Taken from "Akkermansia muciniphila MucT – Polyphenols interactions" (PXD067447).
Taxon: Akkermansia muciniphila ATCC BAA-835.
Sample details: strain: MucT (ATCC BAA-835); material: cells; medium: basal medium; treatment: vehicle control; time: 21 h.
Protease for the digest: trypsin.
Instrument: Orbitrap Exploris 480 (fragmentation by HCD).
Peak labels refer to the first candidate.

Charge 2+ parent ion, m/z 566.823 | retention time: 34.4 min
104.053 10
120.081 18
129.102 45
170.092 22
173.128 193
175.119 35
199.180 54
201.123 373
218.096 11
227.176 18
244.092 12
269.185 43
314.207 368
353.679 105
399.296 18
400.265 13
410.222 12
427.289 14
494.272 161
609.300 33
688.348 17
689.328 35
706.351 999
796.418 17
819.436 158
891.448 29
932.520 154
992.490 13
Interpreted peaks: 706.351 (y6), 201.123 (b2), 314.207 (b3), 173.128 (a2), 494.272 (y4), 819.436 (y7), 932.520 (y8), 353.679 (y6^2), 199.180 (internal-LL-CO), 689.328 (y6-NH3), 175.119 (y1), 609.300 (y5), 227.176 (internal-LL), 399.296 (a4), 120.081 (imm. F), 427.289 (b4), 410.222 (y7^2)
Assignment: SLLIPDTFAR
How sure: confident, 99%
Runners-up: none close
PTMs: none | Chemical formula: C52H85N13O15 | Bond coverage: 6 of 9 | From protein: FtsX-like permease family protein (Amuc_0334, B2UMW7) | Location: 642-651 | Measured neutral mass: 1131.631 Da